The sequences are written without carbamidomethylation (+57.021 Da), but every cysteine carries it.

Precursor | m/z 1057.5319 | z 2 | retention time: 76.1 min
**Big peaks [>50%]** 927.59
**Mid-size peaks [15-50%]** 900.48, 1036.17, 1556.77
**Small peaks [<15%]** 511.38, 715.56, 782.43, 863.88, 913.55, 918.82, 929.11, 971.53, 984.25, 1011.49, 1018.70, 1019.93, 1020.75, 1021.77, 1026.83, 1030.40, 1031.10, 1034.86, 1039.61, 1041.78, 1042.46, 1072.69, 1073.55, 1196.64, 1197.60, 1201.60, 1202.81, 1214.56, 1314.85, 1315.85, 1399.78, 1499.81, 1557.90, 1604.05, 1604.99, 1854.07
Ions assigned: none
Possible peptides: unassigned
Measured neutral mass: 2113.049 Da

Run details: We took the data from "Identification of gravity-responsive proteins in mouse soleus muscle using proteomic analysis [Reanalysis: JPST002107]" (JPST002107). The sample was sourced from Mus musculus. Sample conditions: strain: C57BL/6J; material: soleus muscle; treatment: hypergravity. Peptides were produced with trypsin as the protease. The peptides were measured on LTQ Orbitrap Elite. Fragment tolerance: 0.5 m/z.